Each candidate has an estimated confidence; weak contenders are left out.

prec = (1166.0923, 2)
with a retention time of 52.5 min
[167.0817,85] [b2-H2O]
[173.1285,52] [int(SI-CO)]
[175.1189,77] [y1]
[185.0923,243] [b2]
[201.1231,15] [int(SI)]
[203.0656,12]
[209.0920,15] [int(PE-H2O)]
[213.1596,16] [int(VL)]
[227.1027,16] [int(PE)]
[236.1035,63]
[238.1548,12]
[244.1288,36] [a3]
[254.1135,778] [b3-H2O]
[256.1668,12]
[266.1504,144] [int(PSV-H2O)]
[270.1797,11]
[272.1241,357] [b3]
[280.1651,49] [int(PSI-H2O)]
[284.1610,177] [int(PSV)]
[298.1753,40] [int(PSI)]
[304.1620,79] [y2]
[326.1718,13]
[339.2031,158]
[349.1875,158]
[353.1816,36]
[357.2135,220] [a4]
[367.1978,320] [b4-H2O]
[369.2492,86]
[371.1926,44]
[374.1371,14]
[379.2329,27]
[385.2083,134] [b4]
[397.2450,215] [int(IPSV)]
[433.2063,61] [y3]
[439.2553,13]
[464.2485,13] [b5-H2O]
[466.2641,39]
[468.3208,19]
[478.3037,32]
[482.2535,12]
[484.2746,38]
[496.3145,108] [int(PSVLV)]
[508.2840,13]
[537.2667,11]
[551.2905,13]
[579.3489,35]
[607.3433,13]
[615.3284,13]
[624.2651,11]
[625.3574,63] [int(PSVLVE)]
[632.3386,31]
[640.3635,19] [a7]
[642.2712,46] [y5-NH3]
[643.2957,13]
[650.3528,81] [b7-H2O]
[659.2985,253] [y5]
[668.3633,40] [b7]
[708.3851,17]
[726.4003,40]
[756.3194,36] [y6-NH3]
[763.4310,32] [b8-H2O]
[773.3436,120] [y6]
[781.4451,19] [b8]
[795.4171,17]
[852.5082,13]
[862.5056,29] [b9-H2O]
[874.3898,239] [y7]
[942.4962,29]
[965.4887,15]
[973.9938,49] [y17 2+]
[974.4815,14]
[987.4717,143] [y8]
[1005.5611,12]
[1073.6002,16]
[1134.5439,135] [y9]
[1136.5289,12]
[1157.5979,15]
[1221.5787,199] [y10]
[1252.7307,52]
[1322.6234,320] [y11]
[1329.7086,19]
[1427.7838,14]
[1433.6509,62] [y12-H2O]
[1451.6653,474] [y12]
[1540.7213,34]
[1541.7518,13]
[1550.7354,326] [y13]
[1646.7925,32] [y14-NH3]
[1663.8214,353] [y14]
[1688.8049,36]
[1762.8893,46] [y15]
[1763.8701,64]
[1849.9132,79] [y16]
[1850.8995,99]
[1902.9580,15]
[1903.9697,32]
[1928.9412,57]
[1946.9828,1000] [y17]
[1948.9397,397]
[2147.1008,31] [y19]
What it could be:
  SPSIPSVLVETSFITNPEEER	firm
Modified residues: none | Molecular formula: C102H163N25O37 | Precursor mass error: +2.5 ppm | Explained intensity: 79% | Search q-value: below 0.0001 | Observed mass: 2330.170 Da

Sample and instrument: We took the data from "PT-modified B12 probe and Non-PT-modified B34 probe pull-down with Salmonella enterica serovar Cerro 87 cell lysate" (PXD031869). Organism(s): Salmonella enterica subsp. enterica serovar Cerro. Sample details: strain: Cerro 87; material: cell lysate pull-down; medium: LB; treatment: PT-modified DNA probe B12 pull-down. The digestion used trypsin. The instrument in this experiment was Q Exactive.